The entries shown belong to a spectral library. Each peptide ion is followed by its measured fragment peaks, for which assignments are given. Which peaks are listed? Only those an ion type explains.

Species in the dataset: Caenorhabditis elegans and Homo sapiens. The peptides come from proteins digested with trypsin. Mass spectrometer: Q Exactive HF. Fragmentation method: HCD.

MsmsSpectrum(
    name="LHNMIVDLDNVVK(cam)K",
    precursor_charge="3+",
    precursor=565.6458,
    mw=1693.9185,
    ms2={129.102: (85, "y1-H2O"), 130.086: (39, "y1-NH3"), 147.113: (55, "y1"), 223.155: (22, "a2"), 251.150: (100, "b2"), 329.144: (22, "int(DNV)"), 332.229: (46, "y2"), 365.193: (39, "b3"), 431.299: (62, "y3"), 468.241: (19, "a4"), 496.232: (83, "b4"), 609.318: (47, "b5"), 644.401: (31, "y5"), 759.433: (30, "y6"), 823.415: (31, "b7"), 987.543: (30, "y8")}
)
Chance of being right: 90%

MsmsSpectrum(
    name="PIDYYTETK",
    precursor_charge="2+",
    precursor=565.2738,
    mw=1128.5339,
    ms2={84.044: (14, "imm(E-H2O)"), 84.081: (26, "imm(K-NH3)"), 86.096: (58, "imm(L/I)"), 102.055: (15, "imm(E)"), 129.102: (32, "y1-H2O"), 130.086: (17, "y1-NH3"), 136.075: (49, "imm(Y)"), 147.112: (27, "y1"), 183.149: (100, "a2"), 211.143: (15, "b2"), 248.160: (25, "y2"), 326.169: (13, "b3"), 359.191: (7, "y3-H2O"), 478.252: (12, "y4"), 641.313: (10, "y5"), 804.376: (6, "y6"), 919.399: (16, "y7"), 1032.483: (5, "y8")}
)
Chance of being right: 99%

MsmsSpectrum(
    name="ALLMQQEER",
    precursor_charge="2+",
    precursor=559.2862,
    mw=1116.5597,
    ms2={84.044: (6, "imm(E-H2O)"), 86.096: (100, "imm(L/I)"), 101.071: (5, "imm(Q)"), 102.055: (3, "imm(E)"), 104.052: (4, "imm(M)"), 112.087: (2, "imm(R-NH3)"), 157.133: (42, "a2"), 158.092: (2, "y1-NH3"), 175.119: (18, "y1"), 185.128: (32, "b2"), 199.180: (3, "int(LL-CO)"), 217.137: (7, "int(LM-CO)"), 227.174: (2, "int(LL)"), 245.133: (3, "int(LM)"), 260.106: (4, "int(MQ)"), 298.212: (10, "b3"), 304.160: (7, "y2"), 433.201: (3, "y3"), 543.248: (2, "y4-H2O"), 561.264: (11, "y4"), 671.304: (5, "y5-H2O"), 672.296: (6, "y5-NH3"), 689.313: (16, "y5"), 820.359: (24, "y6"), 933.447: (15, "y7")}
)
Chance of being right: 99%